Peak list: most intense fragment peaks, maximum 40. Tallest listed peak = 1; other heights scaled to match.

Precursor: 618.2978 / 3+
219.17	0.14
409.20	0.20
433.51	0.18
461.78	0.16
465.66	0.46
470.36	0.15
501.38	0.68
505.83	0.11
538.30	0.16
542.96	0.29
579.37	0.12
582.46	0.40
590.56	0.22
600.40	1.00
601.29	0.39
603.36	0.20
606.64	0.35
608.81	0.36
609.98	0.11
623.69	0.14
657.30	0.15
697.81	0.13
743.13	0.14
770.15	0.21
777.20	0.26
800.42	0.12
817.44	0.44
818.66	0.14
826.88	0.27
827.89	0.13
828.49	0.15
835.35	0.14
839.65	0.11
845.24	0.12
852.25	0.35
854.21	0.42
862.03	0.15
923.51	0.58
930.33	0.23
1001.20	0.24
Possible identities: {"M(ox)AAWLDLIADEFEANK": "90%"}
PTMs: oxidation on M1
Calculated monoisotopic mass: 1851.8713 Da
Error: +0.1 ppm
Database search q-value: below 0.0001
Neutral mass: 1851.872 Da
Residues whose order the peaks leave open: M1-A2, A3-L7, D10-N15
Ion assignments: 219.17 b2, 465.66 b8++, 501.38 b9++, 623.69 b11++ or y11-H2O++, 817.44 b7, 852.25 y7, 854.21 b15++, 923.51 y8, 930.33 b8

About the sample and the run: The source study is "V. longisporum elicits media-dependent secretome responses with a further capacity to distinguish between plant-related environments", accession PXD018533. The specimen is from Verticillium longisporum. Supernatant proteins precipitated with TCA/acetone, separated by 12% SDS-PAGE, lanes cut into ten slices, in-gel trypsin digestion; C18 PepMap nano-LC with LTQ Velos Pro MS/MS; Proteome Discoverer Sequest/Mascot search, spectral counting. Sample conditions: strain: Vl43; material: culture supernatant (exoproteome); medium: simulated xylem medium; time: 4 days in test medium after 4 days pre-culture. The proteins had been digested by trypsin. Instrument: LTQ Orbitrap Velos; fragmentation: CID. Fragment m/z values are accurate only to about 0.5.